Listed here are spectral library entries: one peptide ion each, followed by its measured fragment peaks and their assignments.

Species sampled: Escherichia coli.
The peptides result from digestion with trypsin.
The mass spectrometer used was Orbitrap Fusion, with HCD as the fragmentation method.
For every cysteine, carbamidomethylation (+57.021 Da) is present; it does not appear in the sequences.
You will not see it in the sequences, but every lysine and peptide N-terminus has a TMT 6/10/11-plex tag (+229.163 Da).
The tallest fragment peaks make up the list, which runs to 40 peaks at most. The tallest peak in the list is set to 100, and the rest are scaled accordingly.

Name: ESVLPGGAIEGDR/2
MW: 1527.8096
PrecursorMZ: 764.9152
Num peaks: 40
158.092 7 y1-17
175.118 36 y1
176.165 7
181.607 11
230.176 37
283.139 7 internal-PGGA
325.113 6
330.239 6
331.223 9 a1
343.124 5
343.260 9
347.166 12 y3
358.234 13
359.218 14 b1
418.255 5 a2
442.328 6
446.250 18 b2
517.323 11 a3
545.318 24 b3
617.332 6
658.402 24 b4
716.400 7
731.377 7
756.411 6 precursor-17^2
756.913 8 precursor-17^2 iso1
871.423 21 y9
872.426 27
890.455 7
940.533 5 b8
941.535 8
985.510 11
1073.547 7
1075.534 6
1084.576 6
1171.608 19
1187.614 6
1300.662 9
1354.674 10
1355.705 5
1371.697 100
Assignment confidence: 99%

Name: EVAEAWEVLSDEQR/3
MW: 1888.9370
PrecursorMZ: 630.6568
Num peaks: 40
110.071 6
136.076 5
159.091 85 imm. W
175.119 18 y1
181.611 8
185.165 6
187.086 15
201.123 8 internal-LS
230.176 14
248.187 5
258.123 6 internal-AW
286.151 8 y2-17
299.102 7
301.213 5
303.177 26 y2
316.129 9 internal-WE
359.219 12
376.282 7
432.220 26 y3
458.245 6
458.287 16
464.277 8
529.324 23
547.246 13 y4
563.345 17
608.314 8
634.278 55 y5
658.366 62 b4
662.413 7
689.360 5
701.412 7
719.434 7
721.398 7
729.403 100 b5
747.362 49 y6
846.430 31 y7
887.486 13 a6
915.475 24 b6
975.472 14 y8
1044.523 27 b7
Assignment confidence: 99%

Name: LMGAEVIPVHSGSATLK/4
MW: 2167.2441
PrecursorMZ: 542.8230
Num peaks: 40
110.071 40 imm. H
120.080 25
133.086 19
136.075 14
181.608 58
230.176 50
343.260 17 b1
376.282 100 y1
402.224 16
473.334 15
481.261 56
485.334 19
489.366 24 y2
506.296 30 y8-18^2
515.304 61 y8^2
525.288 34
531.322 32 b3
590.413 14 y3
602.359 33 b4
604.355 15 y10-18^2
613.361 25 y10^2
614.377 27
631.349 15
646.333 22
661.451 13 y4
731.402 100 b5
744.417 18
759.413 54
802.890 29
803.423 15
805.504 16 y6
830.470 51 b6
847.451 31
858.482 49
891.476 34
892.536 32 y7
900.408 16
935.502 31
943.552 15 b7
971.562 23
Assignment confidence: 99%

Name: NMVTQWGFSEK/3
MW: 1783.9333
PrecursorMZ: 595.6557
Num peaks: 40
114.195 5
120.080 42 imm. F
134.606 5
159.091 80 imm. W
177.102 10
181.241 7
181.607 49
181.614 11
197.128 6
230.113 6 internal-TQ
230.176 28
244.107 7
287.667 6
326.170 10
329.186 10 internal-VTQ
338.191 9
344.219 22 b1
376.281 64 y1
447.264 14 a2
475.259 57 b2
504.340 10
505.324 48 y2
546.332 6 a3
574.328 55 b3
592.356 100 y3
604.391 6
657.365 18 b4-18
675.375 31 b4
692.402 13
714.440 11
739.424 31 y4
775.439 17 a5
778.433 7 y5-18
785.423 18 b5-18
796.446 54 y5
803.434 81 b5
917.475 13
982.525 20 y6
989.509 6 b6
1046.532 21 b7
Assignment confidence: 99%